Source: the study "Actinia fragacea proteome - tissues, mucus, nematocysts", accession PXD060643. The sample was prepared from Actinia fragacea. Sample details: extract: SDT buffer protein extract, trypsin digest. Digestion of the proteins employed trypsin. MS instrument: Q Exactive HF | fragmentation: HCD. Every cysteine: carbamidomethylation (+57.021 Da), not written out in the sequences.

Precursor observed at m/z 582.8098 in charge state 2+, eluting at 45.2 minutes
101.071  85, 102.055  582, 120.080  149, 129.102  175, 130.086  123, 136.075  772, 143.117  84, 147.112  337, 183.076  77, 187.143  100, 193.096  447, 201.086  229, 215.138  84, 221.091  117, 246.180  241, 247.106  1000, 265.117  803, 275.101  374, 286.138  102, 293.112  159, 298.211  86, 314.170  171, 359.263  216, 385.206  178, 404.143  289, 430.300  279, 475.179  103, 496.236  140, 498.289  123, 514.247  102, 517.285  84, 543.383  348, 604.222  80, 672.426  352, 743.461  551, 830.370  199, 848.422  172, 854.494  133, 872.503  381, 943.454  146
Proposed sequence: EYEAELALVK
Match confidence: 0.99
Could also be: none in contention
Formula: C53H85N11O18 | Calculated monoisotopic mass: 1163.6074 Da | Matched intensity: 69% | Protein match: ATP synthase subunit d, mitochondrial (LOC116302693, A0A6P8ILQ7) | Protein positions: 114-123 | Residues the ladder does not order: E1-Y2
Identified fragments:
101.071  85 "?", 102.055  582 "a_1", 120.080  149 "?", 129.102  175 "y_1-H2O", 130.086  123 "y_1-NH3", 136.075  772 "imm Y", 143.117  84 "?", 147.112  337 "y_1", 183.076  77 "internal-EA-H2O", 187.143  100 "?", 193.096  447 "?", 201.086  229 "internal-EA", 215.138  84 "?", 221.091  117 "?", 246.180  241 "y_2", 247.106  1000 "?", 265.117  803 "a_2", 275.101  374 "b_2-H2O", 286.138  102 "?", 293.112  159 "b_2", 298.211  86 "internal-LAL", 314.170  171 "internal-AEL", 359.263  216 "y_3", 385.206  178 "internal-AELA", 404.143  289 "b_3-H2O", 430.300  279 "y_4", 475.179  103 "b_4-H2O", 496.236  140 "?", 498.289  123 "?", 514.247  102 "?", 517.285  84 "?", 543.383  348 "y_5", 604.222  80 "b_5-H2O", 672.426  352 "y_6", 743.461  551 "y_7", 830.370  199 "?", 848.422  172 "?", 854.494  133 "y_8-H2O", 872.503  381 "y_8", 943.454  146 "?"